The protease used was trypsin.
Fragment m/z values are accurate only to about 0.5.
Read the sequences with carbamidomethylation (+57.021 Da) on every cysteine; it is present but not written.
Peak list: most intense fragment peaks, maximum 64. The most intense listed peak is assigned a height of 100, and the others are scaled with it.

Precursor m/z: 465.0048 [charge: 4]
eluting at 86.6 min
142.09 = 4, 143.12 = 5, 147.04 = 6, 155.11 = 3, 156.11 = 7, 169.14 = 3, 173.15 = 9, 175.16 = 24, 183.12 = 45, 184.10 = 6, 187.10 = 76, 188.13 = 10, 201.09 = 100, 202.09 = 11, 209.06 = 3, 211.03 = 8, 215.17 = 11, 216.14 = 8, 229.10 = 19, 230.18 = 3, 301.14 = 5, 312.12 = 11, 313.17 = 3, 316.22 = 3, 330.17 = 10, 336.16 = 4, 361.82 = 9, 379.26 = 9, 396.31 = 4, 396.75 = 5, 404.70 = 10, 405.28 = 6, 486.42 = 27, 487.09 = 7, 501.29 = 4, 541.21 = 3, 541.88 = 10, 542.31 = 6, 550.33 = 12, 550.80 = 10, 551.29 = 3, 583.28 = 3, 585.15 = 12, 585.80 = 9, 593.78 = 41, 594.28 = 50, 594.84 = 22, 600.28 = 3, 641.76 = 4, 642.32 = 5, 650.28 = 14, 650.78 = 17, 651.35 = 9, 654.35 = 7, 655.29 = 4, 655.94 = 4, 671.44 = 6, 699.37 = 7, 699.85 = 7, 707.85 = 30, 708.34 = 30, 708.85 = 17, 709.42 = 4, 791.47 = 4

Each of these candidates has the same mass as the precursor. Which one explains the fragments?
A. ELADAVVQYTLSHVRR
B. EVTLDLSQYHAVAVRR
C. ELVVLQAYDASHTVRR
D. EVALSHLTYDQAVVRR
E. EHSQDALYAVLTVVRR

B, namely EVTLDLSQYHAVAVRR. Matching the b and y ions to the spectrum gives 3 for A, 17 for B, 3 for C, 7 for D and 3 for E.

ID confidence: confident, 99%
Explained peaks: 175.16 is y1, 201.09 is a2, 229.10 is b2, 312.12 is b3-18, 330.17 is b3, 404.70 is y7(2+), 486.42 is y8(2+), 501.29 is y4, 550.33 is y9(2+), 593.78 is y10(2+) or b10(2+), 600.28 is y5, 650.78 is y11(2+), 707.85 is y12(2+), 791.47 is y7-17